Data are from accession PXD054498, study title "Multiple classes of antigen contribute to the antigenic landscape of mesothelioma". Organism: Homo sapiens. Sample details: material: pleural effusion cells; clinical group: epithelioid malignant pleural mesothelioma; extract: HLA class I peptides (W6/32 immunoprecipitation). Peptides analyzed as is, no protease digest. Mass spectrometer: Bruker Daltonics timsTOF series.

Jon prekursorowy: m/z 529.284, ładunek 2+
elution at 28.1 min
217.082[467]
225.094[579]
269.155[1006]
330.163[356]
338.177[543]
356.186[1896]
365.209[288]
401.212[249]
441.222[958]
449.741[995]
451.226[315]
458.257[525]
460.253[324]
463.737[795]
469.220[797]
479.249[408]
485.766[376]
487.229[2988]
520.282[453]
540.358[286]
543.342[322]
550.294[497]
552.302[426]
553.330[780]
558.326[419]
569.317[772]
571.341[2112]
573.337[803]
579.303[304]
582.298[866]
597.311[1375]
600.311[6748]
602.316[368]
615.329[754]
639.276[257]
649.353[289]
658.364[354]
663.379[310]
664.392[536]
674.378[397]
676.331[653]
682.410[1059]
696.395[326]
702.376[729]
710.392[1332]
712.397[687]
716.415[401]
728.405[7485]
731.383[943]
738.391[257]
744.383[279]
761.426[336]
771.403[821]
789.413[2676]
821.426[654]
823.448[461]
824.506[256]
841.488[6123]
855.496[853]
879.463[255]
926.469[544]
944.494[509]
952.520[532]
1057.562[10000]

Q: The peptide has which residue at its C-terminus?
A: Residue: leucine or isoleucine (L/I).

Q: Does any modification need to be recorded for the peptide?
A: No, there is none to report.

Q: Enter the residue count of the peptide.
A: 9 residues in total.

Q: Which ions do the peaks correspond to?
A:
m/z 1057.56: prec
m/z 728.41: y6
m/z 600.31: y5
m/z 841.49: y7
m/z 487.23: y4
m/z 789.41: b7
m/z 571.34: b5
m/z 356.19: y3
m/z 710.39: y6-H2O
m/z 269.16: y2
m/z 582.30: y5-H2O
m/z 771.40: b7-H2O
m/z 469.22: y4-H2O
m/z 463.74: b8++
m/z 553.33: b5-H2O
m/z 702.38: b6
m/z 225.09: internal SH
m/z 926.47: b8
m/z 338.18: y3-H2O
m/z 952.52: y8-H2O
m/z 458.26: b4
m/z 217.08: b2
m/z 520.28: prec-H2O++
m/z 674.38: a6
m/z 485.77: y8++
m/z 330.16: b3
m/z 761.43: a7
m/z 460.25: internal KIMS
m/z 543.34: a5

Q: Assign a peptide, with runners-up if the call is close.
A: SELKIMSHL (prob. 0.99)

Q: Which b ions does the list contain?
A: b2, b3, b4, b5, b6, b7 and b8.

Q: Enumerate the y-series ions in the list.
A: y2, y3, y4, y5, y6, y7 and y8.

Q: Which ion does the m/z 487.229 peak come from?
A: m/z: 487.229 | Ion: y4 | Description: the last 4 residues (MSHL), charge 1+

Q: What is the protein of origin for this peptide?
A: Platelet-derived growth factor receptor beta (PDGFRB, P09619), residues 650 to 658 (other genes whose proteins hold it: 1).